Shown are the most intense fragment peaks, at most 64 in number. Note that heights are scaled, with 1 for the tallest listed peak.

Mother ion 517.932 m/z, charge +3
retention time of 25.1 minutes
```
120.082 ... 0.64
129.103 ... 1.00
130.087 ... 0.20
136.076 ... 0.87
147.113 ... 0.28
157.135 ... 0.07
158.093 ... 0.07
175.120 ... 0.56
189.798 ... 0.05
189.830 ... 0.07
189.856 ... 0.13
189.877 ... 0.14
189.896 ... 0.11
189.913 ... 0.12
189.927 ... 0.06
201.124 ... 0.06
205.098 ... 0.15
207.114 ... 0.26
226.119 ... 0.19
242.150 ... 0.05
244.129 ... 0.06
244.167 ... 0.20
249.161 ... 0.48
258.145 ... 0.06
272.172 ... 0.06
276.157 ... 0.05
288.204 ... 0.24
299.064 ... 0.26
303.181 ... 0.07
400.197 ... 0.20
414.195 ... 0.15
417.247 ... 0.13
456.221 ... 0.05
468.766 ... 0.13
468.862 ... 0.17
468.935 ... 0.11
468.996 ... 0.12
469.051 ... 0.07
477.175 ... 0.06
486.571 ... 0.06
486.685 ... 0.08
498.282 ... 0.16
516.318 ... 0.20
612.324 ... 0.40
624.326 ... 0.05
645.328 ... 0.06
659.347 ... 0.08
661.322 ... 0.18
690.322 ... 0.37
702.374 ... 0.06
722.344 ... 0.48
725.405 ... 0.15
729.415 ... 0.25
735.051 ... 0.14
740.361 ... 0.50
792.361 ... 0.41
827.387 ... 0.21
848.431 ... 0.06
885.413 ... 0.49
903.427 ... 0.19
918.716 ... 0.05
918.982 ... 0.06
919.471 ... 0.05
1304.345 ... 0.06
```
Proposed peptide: SFSRPDHLNSHVR, 0.99
Formula: C66H102N24O20
Cleavages seen: 6 of 12
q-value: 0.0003
Measured neutral mass: 1550.774 Da
Order not fixed by the main ion series: S1-F2, S3-D6, S10-V12
Explained peaks: 120.082 = F immonium, 158.093 = y1-NH3, 175.120 = y1, 207.114 = a2, 414.195 = b7(2+), 456.221 = internal SRPD, 498.282 = y4, 612.324 = y5, 659.347 = y11(2+), 690.322 = b6, 725.405 = y6, 827.387 = b7

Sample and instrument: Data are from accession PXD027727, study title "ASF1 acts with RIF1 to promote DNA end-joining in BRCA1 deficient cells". Material from Homo sapiens was analysed. Sample details: strain: HEK293T; material: cells; genotype: SFB tag knock-in at endogenous RIF1 N-terminus; treatment: bait: SFB-RIF1; extract: chromatin fraction, tandem affinity purification. Protease for the digest: trypsin. Run on Q Exactive HF, fragmented with HCD.